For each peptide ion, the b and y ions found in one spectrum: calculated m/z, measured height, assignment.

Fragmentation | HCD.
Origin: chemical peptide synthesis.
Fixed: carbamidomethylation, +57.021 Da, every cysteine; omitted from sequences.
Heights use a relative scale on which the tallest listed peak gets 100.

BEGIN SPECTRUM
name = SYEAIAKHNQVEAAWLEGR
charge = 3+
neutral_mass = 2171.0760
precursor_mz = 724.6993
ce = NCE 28
#m/z (Th);relative abundance (%);assignment
175.12;2;y1+
232.14;26;y2+
251.10;78;b2+
361.18;16;y3+
380.15;48;b3+
451.18;54;b4+
474.27;31;y4+
507.75;11;b9++
564.27;15;b5+
571.78;38;b10++
621.32;26;b11++
636.82;2;y11++
660.35;53;y5+
685.84;27;b12++
705.35;34;y12++
721.36;23;b13++
731.38;48;y6+
756.88;24;b14++
769.40;26;y13++
802.42;63;y7+
804.92;75;y14++
849.92;5;b15++
861.46;55;y15++
896.98;87;y16++
931.46;95;y8+
961.50;100;y17++
970.98;7;b17++
1014.50;5;b9+
1030.53;37;y9+
1158.59;6;y10+
1272.63;9;y11+
1409.69;8;y12+
END SPECTRUM

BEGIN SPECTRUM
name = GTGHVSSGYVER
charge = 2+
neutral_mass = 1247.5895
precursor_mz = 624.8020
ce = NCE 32
#m/z (Th);relative abundance (%);assignment
159.08;1;b2+
175.12;10;y1+
304.16;2;y2+
353.16;29;b4+
403.23;2;y3+
452.23;21;b5+
517.26;19;y9++
539.26;5;b6+
545.77;14;y10++
566.29;1;y4+
596.29;4;y11++
623.31;9;y5+
626.29;2;b7+
683.31;1;b8+
710.35;16;y6+
797.38;100;y7+
846.37;2;b9+
896.45;58;y8+
945.44;2;b10+
1033.51;2;y9+
1074.49;2;b11+
1090.53;4;y10+
END SPECTRUM

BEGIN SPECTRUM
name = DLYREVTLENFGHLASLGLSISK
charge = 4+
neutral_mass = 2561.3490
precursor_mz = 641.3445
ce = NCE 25
#m/z (Th);relative abundance (%);assignment
147.11;3;y1+
229.12;19;b2+
234.14;6;y2+
274.18;2;y5++
302.69;3;y6++
339.17;4;b5++
347.23;3;y3+
359.23;4;y7++
388.70;11;b6++
392.18;1;b3+
402.74;1;y8++
434.26;17;y4+
439.22;29;b7++
481.94;2;y14+++
495.77;9;b8++
524.95;3;y15+++
547.34;6;y5+
548.28;3;b4+
560.29;10;b9++
562.65;17;y16+++
591.85;17;y12++
596.33;8;y17+++
604.37;45;y6+
615.98;3;b16+++
617.31;2;b10++
665.38;18;y13++
677.33;19;b5+
690.84;3;b11++
717.45;4;y7+
722.40;79;y14++
724.40;7;y20+++
776.39;29;b6+
778.75;79;y21+++
786.92;100;y15++
804.48;11;y8+
843.46;42;y16++
875.52;8;y9+
877.44;36;b7+
879.94;9;b15++
893.99;41;y17++
923.46;20;b16++
980.00;3;b17++
988.60;3;y10+
990.53;14;b8+
1008.51;8;b18++
1119.57;4;b9+
END SPECTRUM

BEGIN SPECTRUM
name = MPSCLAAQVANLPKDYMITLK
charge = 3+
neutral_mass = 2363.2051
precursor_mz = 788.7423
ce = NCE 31
#m/z (Th);relative abundance (%);assignment
147.11;47;y1+
229.10;16;b2+
260.20;30;y2+
316.13;28;b3+
361.24;41;y3+
474.33;10;y4+
476.16;19;b4+
554.81;36;y9++
589.25;11;b5+
605.37;8;y5+
611.35;5;y10++
660.28;15;b6+
668.37;15;y11++
703.89;13;y12++
731.32;13;b7+
753.42;20;y13++
768.43;22;y6+
817.45;18;y14++
852.97;36;y15++
859.38;35;b8+
880.43;7;b16++
883.46;27;y7+
888.49;55;y16++
945.03;26;y17++
958.45;15;b9+
1011.55;9;y8+
1025.05;15;y18++
1029.49;12;b10+
1068.56;28;y19++
1108.61;100;y9+
1117.09;11;y20++
1143.53;10;b11+
1221.69;12;y10+
1256.61;9;b12+
1335.73;21;y11+
1406.77;25;y12+
1505.84;8;y13+
1633.90;4;y14+
1704.94;3;y15+
END SPECTRUM

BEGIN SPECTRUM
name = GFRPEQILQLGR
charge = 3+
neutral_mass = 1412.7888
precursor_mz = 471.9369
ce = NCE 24
#m/z (Th);relative abundance (%);assignment
173.12;1;y3++
175.12;3;y1+
205.10;2;b2+
232.14;12;y2+
237.15;3;y4++
293.69;10;y5++
294.15;3;b5++
345.22;32;y3+
350.23;2;y6++
358.18;28;b6++
361.20;7;b3+
414.72;23;b7++
458.25;1;b4+
471.26;13;b8++
473.28;100;y4+
527.31;1;y9++
535.29;3;b9++
586.37;69;y5+
587.29;13;b5+
591.84;1;b10++
605.36;6;y10++
699.45;15;y6+
715.35;61;b6+
827.51;1;y7+
828.44;47;b7+
941.52;6;b8+
1069.58;1;b9+
END SPECTRUM